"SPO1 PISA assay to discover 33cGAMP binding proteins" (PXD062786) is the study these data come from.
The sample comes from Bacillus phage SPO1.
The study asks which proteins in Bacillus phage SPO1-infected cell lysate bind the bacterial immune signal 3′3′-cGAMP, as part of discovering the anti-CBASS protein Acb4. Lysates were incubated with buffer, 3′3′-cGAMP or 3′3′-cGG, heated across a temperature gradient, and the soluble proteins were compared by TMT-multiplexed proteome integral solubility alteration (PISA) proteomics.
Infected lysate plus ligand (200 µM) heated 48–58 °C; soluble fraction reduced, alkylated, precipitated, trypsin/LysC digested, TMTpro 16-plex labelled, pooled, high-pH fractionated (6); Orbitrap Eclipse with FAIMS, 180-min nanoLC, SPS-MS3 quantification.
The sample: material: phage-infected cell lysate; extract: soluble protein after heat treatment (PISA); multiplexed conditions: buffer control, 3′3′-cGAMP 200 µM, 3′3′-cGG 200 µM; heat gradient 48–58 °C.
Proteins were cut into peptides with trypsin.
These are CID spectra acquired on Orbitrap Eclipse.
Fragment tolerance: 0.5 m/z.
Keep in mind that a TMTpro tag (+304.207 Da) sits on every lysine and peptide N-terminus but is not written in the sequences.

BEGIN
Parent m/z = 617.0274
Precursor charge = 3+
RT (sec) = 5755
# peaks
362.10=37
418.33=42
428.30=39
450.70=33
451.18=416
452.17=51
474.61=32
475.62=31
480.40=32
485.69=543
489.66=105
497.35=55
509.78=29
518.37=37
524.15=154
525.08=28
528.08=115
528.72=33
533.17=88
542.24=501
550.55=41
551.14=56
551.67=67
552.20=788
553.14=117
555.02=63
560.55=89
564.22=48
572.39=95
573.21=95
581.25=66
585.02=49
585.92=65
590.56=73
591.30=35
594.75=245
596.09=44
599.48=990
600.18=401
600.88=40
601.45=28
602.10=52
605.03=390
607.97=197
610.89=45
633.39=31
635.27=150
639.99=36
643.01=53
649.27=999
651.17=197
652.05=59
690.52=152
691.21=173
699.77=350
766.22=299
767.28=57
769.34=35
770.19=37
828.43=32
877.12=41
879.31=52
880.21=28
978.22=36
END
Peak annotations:
| m/z | ion |
|---|---|
| 451.18 | y1 +K |
| 552.20 | y2 +T |
| 651.17 | y3 +V |
| 766.22 | y4 +D |
| 879.31 | y5 +L |
| 485.69 | b6 2+ |
| 542.24 | b7 2+ +L |
| 599.48 | b8 2+ +D |
| 649.27 | b9 2+ +V |
| 699.77 | b10 2+ +T |
| 533.17 | b7-H2O 2+ |
| 691.21 | b10-NH3 2+ or b10-H2O 2+ |
| 452.17 | y1 isotope |
| 553.14 | y2 isotope |
| 652.05 | y3 isotope |
| 767.28 | y4 isotope |
| 880.21 | y5 isotope |
Best hit: LHSVNDLDVTK [very high, 99%]
Calculated monoisotopic mass: 1848.0602 Da | Error: +0.1 ppm | Share of listed intensity explained: 61% | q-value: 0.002 | Measured neutral mass: 1848.060 Da | Peptide ends: one end was not made by the enzyme